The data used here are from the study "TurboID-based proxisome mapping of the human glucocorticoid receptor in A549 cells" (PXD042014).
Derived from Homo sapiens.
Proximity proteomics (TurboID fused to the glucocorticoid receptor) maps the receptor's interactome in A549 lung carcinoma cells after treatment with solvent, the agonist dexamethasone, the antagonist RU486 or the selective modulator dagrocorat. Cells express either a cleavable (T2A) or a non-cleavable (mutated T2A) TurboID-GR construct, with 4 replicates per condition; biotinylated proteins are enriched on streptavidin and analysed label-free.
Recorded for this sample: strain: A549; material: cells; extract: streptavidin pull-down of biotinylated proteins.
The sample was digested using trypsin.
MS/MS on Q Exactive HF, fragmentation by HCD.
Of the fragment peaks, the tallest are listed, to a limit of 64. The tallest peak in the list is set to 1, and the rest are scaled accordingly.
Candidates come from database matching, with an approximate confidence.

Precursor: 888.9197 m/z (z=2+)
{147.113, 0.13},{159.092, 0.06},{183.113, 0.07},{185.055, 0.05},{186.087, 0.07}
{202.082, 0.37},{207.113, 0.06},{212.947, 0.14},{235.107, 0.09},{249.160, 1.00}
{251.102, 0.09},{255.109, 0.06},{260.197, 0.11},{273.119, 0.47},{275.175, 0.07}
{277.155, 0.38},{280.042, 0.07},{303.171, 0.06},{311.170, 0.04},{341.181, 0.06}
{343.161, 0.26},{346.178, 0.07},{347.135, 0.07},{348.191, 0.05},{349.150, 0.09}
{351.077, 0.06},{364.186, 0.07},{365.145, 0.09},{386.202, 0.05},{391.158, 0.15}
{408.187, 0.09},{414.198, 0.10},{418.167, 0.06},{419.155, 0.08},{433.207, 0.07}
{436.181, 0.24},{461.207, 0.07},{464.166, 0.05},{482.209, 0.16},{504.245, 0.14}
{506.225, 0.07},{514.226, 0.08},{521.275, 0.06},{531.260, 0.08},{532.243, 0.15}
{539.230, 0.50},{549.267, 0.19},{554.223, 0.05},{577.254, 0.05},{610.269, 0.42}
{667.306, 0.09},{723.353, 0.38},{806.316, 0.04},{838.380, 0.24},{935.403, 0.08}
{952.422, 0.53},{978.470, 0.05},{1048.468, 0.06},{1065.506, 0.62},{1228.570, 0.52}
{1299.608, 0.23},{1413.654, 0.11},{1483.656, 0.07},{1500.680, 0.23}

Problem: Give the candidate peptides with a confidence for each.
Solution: LYSNAYLNDLAGC[+119.0041]IK [0.90]

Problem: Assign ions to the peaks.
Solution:
- y1, 147.113
- int(NA), 186.087
- int(SN), 202.082
- int(AY-CO), 207.113
- int(AY), 235.107
- a2, 249.160
- int(YS), 251.102
- int(SNA-H2O), 255.109
- y2, 260.197
- int(SNA), 273.119
- b2, 277.155
- int(GC[+119.0041]), 280.042
- int(LND), 343.161
- b3-H2O, 346.178
- int(YSN-H2O), 347.135
- int(AYL), 348.191
- int(NAY), 349.150
- int(AGC[+119.0041]), 351.077
- b3, 364.186
- int(YSN), 365.145
- int(NDLA), 414.198
- int(YSNA), 436.181
- b4-NH3, 461.207
- int(LAGC[+119.0041]), 464.166
- y3, 482.209
- int(YLND), 506.225
- a5, 521.275
- b5-H2O, 531.260
- b5-NH3, 532.243
- y4, 539.230
- b5, 549.267
- y5, 610.269
- y6, 723.353
- y7, 838.380
- y8-NH3, 935.403
- y8, 952.422
- y9, 1065.506
- y10, 1228.570
- y11, 1299.608
- y12, 1413.654
- y13-NH3, 1483.656
- y13, 1500.680

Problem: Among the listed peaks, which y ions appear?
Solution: y1, y2, y3, y4, y5, y6, y7, y8, y9, y10, y11, y12 and y13.

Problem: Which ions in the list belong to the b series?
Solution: b2, b3 and b5.

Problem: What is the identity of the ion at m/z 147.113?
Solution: The identity of the m/z 147.113 peak is y1: the last residue (K), charge 1+.

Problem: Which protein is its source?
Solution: Aldehyde dehydrogenase 1A1 (ALDH1A1, P00352), residues 114 to 128.